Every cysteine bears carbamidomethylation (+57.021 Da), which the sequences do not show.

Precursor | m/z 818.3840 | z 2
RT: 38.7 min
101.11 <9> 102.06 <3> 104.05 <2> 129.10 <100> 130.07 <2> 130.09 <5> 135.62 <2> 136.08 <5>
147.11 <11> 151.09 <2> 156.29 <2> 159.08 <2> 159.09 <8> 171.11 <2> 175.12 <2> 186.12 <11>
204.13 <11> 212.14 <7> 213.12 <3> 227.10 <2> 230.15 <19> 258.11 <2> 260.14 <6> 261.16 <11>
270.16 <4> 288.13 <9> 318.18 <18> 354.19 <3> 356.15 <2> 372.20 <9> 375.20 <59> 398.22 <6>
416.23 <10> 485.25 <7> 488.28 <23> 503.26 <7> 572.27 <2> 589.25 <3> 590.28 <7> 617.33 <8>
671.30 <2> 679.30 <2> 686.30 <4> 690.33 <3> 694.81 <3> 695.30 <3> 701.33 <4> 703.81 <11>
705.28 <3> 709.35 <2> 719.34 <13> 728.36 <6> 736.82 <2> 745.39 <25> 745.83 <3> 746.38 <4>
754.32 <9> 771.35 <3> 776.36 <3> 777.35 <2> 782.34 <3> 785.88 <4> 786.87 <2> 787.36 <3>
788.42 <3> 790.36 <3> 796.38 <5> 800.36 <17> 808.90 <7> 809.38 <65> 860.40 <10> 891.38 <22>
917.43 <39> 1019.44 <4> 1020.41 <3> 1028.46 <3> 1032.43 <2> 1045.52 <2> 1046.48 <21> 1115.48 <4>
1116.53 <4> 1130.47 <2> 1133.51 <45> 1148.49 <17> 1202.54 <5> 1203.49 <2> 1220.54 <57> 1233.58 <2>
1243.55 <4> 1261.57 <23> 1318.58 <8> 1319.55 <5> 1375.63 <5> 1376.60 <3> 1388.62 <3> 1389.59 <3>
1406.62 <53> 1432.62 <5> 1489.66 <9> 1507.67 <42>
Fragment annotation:
147.11: y1 +K
204.13: y2 +G
261.16: y3 +G
318.18: y4 +G
375.20: y5 +G
488.28: y6 +I
617.33: y7 +E
745.39: y8 +Q
860.40: y9 +D
917.43: y10 +G
1046.48: y11 +E
1133.51: y12 +S
1220.54: y13 +S
1406.62: y14 +W
703.81: y14^2
1507.67: y15 +T
230.15: b2 +KT
416.23: b3 +W
503.26: b4 +S
719.34: b6 +SE
776.36: b7 +G
891.38: b8 +D
1019.44: b9 +Q
1148.49: b10 +E
1261.57: b11 +I
1318.58: b12 +G
1432.62: b14 +GG
1489.66: b15 +G
129.10: y1-18
130.09: y1-17
186.12: y2-18
728.36: y8-17
1028.46: y11-18
1202.54: y13-18
1388.62: y14-18
1389.59: y14-17
694.81: y14-18^2
695.30: y14-17^2
745.83: y15-17^2
212.14: b2-18
213.12: b2-17
398.22: b3-18
485.25: b4-18
701.33: b6-18
1130.47: b10-18
1243.55: b11-18
679.30: b13-18^2
736.82: b15-17^2
101.11: a1
1233.58: a11
809.38: parent-18^2
171.11: int. IG
258.11: int. QE
260.14: int. TW-28
288.13: int. TW
102.06: Imm-E
159.09: Imm-W
Call: KTWSSEGDQEIGGGGK
ID confidence: high
Modifications: none | Formula: C68H106N20O27 | Error: -0.1 ppm | Share of listed intensity explained: 84% | Bond coverage: 15 of 15 | Neutral mass: 1634.753 Da

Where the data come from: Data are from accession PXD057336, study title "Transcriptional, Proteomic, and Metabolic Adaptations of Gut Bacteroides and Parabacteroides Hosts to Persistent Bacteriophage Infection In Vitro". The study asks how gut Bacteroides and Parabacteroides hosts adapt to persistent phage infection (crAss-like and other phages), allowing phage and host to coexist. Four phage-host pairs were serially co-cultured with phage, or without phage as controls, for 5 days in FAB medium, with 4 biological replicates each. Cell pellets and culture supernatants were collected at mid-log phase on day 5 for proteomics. For digestion, trypsin was used. For these measurements the instrument was Orbitrap Exploris 480 and fragmentation was done by HCD.